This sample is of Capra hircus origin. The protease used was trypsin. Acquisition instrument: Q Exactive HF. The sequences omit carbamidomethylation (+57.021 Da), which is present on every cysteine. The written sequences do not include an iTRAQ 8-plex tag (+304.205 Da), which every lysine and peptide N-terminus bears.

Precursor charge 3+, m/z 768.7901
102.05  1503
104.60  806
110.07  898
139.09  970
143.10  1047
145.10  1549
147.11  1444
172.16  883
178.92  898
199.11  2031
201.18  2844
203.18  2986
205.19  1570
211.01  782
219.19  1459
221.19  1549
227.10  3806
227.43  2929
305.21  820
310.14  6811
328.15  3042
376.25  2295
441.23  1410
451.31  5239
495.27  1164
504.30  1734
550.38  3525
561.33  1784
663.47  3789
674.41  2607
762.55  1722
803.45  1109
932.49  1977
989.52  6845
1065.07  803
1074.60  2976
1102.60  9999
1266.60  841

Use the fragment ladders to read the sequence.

The uncharged mass of the precursor at m/z 768.7901 (3+) is 2303.348 Da.

With water plus a proton (19.018) as the starting point, the y ladder from the C-terminus reads:
y1 451.31: +432.29 = K(+304.21)
y2 550.38: +99.07 = V
y3 663.47: +113.09 = L/I
The gap from the last y ion to the whole peptide (MH+) is 1640.89, which corresponds to residues not identified by this step

b series read N-terminus first; origin at a proton (1.007):
b1 376.25: +375.24 = A with the terminal +304.21
b2 504.30: +128.05 = Q
b3 561.33: +57.03 = G
b4 674.41: +113.08 = L/I
b5 803.45: +129.04 = E
b6 932.49: +129.04 = E
b7 989.52: +57.03 = G
b8 1102.60: +113.08 = L/I

Across the two ladders, b 1102.60 to the complement of y 663.47: 539.29 = residues not identified by this step

Reading, N- to C-terminus: AQGLEEGL<gap 539.29>LVK (unresolved stretches are given as masses). Mass does not tell L from I, so L stands for either.

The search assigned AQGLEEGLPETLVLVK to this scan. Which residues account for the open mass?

PETLV accounts for the 539.29 gap (calc. 539.296).
Peptide mass: 2303.356 Da (calculated).

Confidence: very high
Matched peaks: 451.31: y(1), 550.38: y(2), 663.47: y(3), 376.25: b(1), 504.30: b(2), 561.33: b(3), 674.41: b(4), 803.45: b(5), 932.49: b(6), 989.52: b(7), 1102.60: b(8), 1074.60: a(8), 199.11: internal-PE-CO, 227.10: internal-PE, 328.15: internal-PET, 441.23: internal-LPET, 102.05: immonium E, 305.21: tag ion